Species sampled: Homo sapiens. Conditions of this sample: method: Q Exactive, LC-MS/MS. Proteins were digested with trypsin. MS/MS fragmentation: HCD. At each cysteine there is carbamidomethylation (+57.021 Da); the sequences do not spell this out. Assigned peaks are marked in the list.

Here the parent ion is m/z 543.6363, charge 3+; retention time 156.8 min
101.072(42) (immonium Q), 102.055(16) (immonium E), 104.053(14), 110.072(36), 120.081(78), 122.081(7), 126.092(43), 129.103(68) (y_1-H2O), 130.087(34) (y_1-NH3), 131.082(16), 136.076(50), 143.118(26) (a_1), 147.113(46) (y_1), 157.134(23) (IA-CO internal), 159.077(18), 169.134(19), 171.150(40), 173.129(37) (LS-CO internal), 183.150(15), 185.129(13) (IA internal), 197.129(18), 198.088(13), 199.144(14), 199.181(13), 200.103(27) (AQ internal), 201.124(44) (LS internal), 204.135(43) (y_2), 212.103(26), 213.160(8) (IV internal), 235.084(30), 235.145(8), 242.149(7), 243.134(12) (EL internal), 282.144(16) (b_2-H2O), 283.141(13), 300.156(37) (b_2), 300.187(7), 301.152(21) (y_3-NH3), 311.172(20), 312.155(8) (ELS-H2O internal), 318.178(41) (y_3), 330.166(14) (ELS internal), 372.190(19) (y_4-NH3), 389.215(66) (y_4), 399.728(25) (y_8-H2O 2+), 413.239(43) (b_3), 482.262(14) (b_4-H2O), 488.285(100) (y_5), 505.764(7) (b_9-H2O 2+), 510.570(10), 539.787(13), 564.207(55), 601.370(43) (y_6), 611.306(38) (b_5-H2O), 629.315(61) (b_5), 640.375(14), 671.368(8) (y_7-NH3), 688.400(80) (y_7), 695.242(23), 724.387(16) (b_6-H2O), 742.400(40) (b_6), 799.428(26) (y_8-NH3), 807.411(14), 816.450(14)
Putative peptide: (+42.01)-KELSEIAQSIVANGK
Reliability: 99%
Competing matches: none
Bonds covered: 11 of 14 | Source protein: Fructose-bisphosphate aldolase B (ALDOB, P05062) | Position in protein: 14-28 | Stretches of unproven order: K1-E2, S4-E5, A7-Q8